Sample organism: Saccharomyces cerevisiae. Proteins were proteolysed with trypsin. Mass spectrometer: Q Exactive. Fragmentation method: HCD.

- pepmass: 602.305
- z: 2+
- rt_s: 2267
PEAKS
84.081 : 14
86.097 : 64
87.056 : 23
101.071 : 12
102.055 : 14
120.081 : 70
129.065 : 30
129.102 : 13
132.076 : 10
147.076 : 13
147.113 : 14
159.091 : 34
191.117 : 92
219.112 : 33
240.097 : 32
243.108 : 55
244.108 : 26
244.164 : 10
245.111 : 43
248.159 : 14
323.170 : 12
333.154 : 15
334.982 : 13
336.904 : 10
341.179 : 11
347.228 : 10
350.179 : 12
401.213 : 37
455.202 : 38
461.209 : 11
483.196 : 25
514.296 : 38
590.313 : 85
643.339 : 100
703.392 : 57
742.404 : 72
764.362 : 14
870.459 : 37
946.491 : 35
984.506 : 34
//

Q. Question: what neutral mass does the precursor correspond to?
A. 1202.595 Da, i.e. (m/z − 1.00728) × 2.

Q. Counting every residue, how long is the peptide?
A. The peptide is 11 residues long.

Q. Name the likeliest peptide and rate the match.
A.
1. EQGWIGGEVTK 0.99

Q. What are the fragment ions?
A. 84.081 = immonium K-NH3; 86.097 = immonium L/I; 101.071 = immonium Q; 102.055 = a1; 129.102 = y1-H2O; 147.113 = y1; 159.091 = immonium W; 240.097 = b2-H2O; 248.159 = y2; 347.228 = y3; 483.196 = b4-H2O; 590.313 = y6; 703.392 = y7; 946.491 = y9

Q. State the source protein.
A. Myosin-4 (MYO4, P32492), residues 15 to 25.